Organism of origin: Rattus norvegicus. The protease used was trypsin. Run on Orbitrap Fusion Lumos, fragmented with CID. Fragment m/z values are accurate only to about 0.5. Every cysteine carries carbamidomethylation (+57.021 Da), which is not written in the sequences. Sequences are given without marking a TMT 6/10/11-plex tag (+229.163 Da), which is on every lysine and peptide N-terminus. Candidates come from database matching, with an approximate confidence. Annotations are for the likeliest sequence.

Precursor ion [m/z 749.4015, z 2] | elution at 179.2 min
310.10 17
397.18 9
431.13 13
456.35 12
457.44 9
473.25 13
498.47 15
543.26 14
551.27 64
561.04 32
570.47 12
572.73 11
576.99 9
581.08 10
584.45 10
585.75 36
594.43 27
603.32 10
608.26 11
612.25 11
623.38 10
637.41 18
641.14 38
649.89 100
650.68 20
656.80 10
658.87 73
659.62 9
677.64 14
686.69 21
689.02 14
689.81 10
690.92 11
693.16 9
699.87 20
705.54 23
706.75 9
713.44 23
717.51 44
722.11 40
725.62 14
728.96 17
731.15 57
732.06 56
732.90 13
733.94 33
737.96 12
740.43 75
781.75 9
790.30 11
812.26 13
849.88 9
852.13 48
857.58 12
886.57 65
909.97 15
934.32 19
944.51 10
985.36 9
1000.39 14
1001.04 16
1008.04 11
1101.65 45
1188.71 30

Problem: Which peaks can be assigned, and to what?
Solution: y2 = 310.10, y3 = 397.18, y4 = 498.47, y5 = 612.25, y7 = 812.26, b2 = 456.35, b6 = 886.57, b8 = 1101.65, b9 = 1188.71, precursor-H2O^2 = 740.43

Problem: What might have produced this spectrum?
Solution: IITESLNTSQY (very high, 99%)

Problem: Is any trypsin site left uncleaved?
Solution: The peptide contains none.

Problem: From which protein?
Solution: Cysteine sulfinic acid decarboxylase (Csad, Q64611), residues 106 to 116; the same sequence is also encoded elsewhere (other genes: 1).